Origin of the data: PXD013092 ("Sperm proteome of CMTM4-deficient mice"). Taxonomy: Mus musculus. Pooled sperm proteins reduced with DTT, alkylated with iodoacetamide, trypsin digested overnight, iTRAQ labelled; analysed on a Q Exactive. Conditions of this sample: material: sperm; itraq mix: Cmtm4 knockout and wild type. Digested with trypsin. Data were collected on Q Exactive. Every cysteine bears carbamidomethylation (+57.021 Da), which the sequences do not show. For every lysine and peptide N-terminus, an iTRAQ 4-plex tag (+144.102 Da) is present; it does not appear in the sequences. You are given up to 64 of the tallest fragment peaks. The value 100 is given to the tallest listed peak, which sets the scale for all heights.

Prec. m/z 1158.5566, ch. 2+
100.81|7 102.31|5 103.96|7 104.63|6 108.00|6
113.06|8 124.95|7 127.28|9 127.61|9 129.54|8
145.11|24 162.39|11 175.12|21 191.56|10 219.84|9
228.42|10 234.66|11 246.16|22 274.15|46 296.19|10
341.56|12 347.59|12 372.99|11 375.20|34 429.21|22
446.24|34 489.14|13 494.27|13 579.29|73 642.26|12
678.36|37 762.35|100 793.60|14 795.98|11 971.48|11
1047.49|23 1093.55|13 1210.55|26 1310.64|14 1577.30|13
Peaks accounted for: 175.12 y1 +R, 446.24 y4 +PSS, 762.35 y7 +AMN, 1047.49 y10 +GID, 1210.55 y11 +Y, 274.15 b1 +E, 375.20 b2 +T, 579.29 b4 +FG, 678.36 b5 +V, 429.21 y4-NH3, 246.16 a1, 494.27 a3, 145.11 tag ion
Best match: ETFGVNNTVYGIDAMNPSSR (high)
PTMs: only the fixed ones | Elemental formula: C96[13C]3H154N27[15N]O34S | Mass error: +0.5 ppm | Backbone bonds with an ion: 9 of 19 | Precursor neutral mass: 2315.099 Da | Residues whose order the peaks leave open: F3-G4, N6-V9, G11-D13, A14-N16, P17-S19